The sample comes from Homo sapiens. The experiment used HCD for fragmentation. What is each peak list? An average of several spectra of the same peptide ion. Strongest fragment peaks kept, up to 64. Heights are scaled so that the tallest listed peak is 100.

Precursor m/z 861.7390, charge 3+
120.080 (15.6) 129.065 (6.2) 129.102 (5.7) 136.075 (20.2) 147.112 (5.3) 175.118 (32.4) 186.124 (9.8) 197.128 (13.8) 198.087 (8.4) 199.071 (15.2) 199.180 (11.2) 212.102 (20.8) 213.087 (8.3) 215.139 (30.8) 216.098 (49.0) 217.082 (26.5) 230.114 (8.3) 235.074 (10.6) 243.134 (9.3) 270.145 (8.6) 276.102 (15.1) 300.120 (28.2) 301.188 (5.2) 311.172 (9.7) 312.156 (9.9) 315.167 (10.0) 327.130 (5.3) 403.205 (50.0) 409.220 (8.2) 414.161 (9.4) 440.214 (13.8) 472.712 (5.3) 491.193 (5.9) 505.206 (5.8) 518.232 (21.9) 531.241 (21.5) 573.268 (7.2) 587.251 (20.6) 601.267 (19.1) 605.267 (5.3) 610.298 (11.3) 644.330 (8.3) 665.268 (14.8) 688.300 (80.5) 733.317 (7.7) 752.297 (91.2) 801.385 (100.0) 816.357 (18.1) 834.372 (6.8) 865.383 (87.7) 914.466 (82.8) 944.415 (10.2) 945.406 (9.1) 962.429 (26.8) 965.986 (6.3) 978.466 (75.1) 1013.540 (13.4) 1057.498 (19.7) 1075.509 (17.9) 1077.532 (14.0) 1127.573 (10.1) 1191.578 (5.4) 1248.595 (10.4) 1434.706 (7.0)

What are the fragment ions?
801.385 [y7-CH4SO+]; 752.297 [y6+]; 865.383 [y7+]; 914.466 [y8-CH4SO+]; 688.300 [y6-CH4SO+]; 978.466 [y8+]; 403.205 [y3+]; 216.098 [internal-SQ]; 175.118 [y1+]; 215.139 [a2+]; 962.429 [b8+]; 217.082 [internal-SE]; 518.232 [y4+]; 212.102 [internal-QT-H2O]; 587.251 [b5-H2O+]; 1057.498 [b9-H2O+]; 601.267 [y5-CH4SO+]; 816.357 [b7-H2O+]; 1075.509 [b9+]; 199.071 [internal-SE-H2O]; 276.102 [internal-QM(ox)]; 665.268 [y5+]; 1077.532 [y9+]; 440.214 [b4-H2O+]; 1013.540 [y9-CH4SO+]; 235.074 [internal-SM(ox)]; 944.415 [b8-H2O+]; 1127.573 [y10-CH4SO+]; 315.167 [internal-TNV]; 312.156 [b3-H2O+]; 243.134 [b2+]; 945.406 [b8-NH3+]; 198.087 [internal-SQ-H2O]; 230.114 [internal-QT]; 733.317 [b6+]; 834.372 [b7+]; 491.193 [internal-SQM(ox)Q]; 505.206 [internal-QM(ox)QT]; 1191.578 [y10+]

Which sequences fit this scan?
* ELSQM(ox)QTQISETNVILSM(ox)DNNR | near certain

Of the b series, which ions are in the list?
b2, b6, b7, b8 and b9.

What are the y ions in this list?
y1, y3, y4, y5, y6, y7, y8, y9 and y10.

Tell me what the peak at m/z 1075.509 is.
The identity of the m/z 1075.509 peak is b9+: the first 9 residues (ELSQMQTQI), charge 1+.

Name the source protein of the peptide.
Keratin, type II cytoskeletal 1 (KRT1, P04264), residues 322 to 343.